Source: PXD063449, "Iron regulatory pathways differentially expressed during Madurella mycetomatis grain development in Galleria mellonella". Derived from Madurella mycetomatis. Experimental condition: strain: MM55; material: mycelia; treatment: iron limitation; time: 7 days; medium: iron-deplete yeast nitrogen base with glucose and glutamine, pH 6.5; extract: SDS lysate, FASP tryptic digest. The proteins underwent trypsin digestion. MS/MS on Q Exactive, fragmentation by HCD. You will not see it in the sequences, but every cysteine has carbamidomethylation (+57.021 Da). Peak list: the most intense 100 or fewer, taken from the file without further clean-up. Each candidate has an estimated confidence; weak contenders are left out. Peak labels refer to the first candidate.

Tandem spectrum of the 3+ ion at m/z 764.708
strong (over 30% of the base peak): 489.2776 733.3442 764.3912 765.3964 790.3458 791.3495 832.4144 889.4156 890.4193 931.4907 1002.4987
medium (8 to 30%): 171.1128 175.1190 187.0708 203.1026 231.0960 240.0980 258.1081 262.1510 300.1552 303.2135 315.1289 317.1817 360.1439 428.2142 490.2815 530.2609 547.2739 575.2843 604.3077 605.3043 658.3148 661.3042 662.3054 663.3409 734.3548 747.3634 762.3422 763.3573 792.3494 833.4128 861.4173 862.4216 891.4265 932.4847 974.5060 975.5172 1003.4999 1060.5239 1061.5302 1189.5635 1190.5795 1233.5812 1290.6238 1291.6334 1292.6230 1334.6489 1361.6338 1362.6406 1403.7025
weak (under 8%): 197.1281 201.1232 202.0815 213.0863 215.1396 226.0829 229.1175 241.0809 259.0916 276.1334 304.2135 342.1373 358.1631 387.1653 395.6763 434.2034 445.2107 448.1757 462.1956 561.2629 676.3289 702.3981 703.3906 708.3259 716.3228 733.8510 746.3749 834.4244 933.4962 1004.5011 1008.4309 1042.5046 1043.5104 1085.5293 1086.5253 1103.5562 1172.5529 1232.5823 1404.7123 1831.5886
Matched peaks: [(175.1190, "y1"), (187.0708, "int(GE)"), (197.1281, "int(IT-H2O)"), (201.1232, "int(EV-CO)"), (203.1026, "int(TE-CO)"), (213.0863, "int(TE-H2O)"), (215.1396, "int(IT)"), (229.1175, "int(EV)"), (231.0960, "int(TE)"), (241.0809, "int(EE-H2O)"), (259.0916, "int(EE)"), (303.2135, "y2"), (304.2135, "y2 iso1"), (358.1631, "int(EEV)"), (387.1653, "b6-NH3++"), (395.6763, "b6++"), (445.2107, "b7++"), (489.2776, "y4"), (490.2815, "y4 iso1"), (604.3077, "y5"), (661.3042, "b5"), (662.3054, "b5 iso1"), (716.3228, "y6-NH3"), (733.3442, "y6"), (790.3458, "b6"), (791.3495, "b6 iso1"), (792.3494, "b6 iso2"), (832.4144, "y7"), (833.4128, "y7 iso1"), (861.4173, "a7"), (862.4216, "a7 iso1"), (889.4156, "b7"), (890.4193, "b7 iso1"), (891.4265, "b7 iso2"), (931.4907, "y8"), (974.5060, "a8"), (975.5172, "a8 iso1"), (1002.4987, "b8"), (1003.4999, "b8 iso1"), (1004.5011, "b8 iso2"), (1042.5046, "y9-H2O"), (1043.5104, "y9-NH3"), (1060.5239, "y9"), (1061.5302, "y9 iso1"), (1085.5293, "b9-H2O"), (1086.5253, "b9-NH3"), (1103.5562, "b9"), (1172.5529, "y10-NH3"), (1189.5635, "y10"), (1232.5823, "b10"), (1233.5812, "b10 iso1"), (1290.6238, "y11"), (1291.6334, "y11 iso1"), (1361.6338, "b11"), (1362.6406, "b11 iso1"), (1403.7025, "y12"), (1404.7123, "y12 iso1")]
Match: NRFENEVITEEVVEDGEKR (almost certain)
Modifications: none | Elemental formula: C96H154N28O37 | Calculated monoisotopic mass: 2291.1030 Da | Intensity explained: 66% | Bonds covered: 13 of 18 | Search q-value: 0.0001 | From protein: Acetyl-CoA carboxylase (MMYC01_204157, A0A175W6D6) | Residues: 1706-1724 | Species: Madurella mycetomatis | Precursor neutral mass: 2291.102 Da | Order not fixed by the main ion series: N1-N5, G16-E17